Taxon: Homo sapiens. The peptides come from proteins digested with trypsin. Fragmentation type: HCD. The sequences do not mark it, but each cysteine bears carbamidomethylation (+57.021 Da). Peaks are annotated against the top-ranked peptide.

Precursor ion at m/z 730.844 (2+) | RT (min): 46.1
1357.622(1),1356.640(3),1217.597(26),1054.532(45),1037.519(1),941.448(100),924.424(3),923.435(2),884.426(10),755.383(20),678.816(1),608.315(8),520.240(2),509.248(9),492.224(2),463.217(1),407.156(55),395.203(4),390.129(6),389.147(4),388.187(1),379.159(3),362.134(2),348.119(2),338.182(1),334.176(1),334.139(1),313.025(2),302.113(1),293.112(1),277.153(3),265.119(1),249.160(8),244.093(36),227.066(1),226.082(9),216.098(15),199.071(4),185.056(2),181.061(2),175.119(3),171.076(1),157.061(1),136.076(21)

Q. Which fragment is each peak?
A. 136.076 (immonium Y), 175.119 (y1), 216.098 (a2), 226.082 (b2-H2O), 227.066 (b2-NH3), 244.093 (b2), 249.160 (internal YI-CO), 265.119 (internal EY-CO), 277.153 (internal YI), 293.112 (internal EY), 334.139 (internal GEF), 334.176 (internal YIG), 338.182 (y2), 379.159 (a3), 389.147 (b3-H2O), 390.129 (b3-NH3), 395.203 (y3), 407.156 (b3), 463.217 (internal EYIG), 492.224 (y4-NH3), 509.248 (y4), 520.240 (b4), 608.315 (y5), 755.383 (y6), 884.426 (y7), 923.435 (y8-H2O), 924.424 (y8-NH3), 941.448 (y8), 1054.532 (y9), 1217.597 (y10)

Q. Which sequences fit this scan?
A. {"NEYIGEFVNGYR": "99%"}

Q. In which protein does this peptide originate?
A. Radial spoke head 10 homolog B2 (RSPH10B2, B2RC85), residues 282 to 293; number of other genes with the same peptide: 1.

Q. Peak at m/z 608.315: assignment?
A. That peak, m/z 608.315, is y5: the last 5 residues (VNGYR), charge 1+.

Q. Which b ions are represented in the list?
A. b2, b3 and b4.

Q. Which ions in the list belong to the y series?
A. y1, y2, y3, y4, y5, y6, y7, y8, y9 and y10.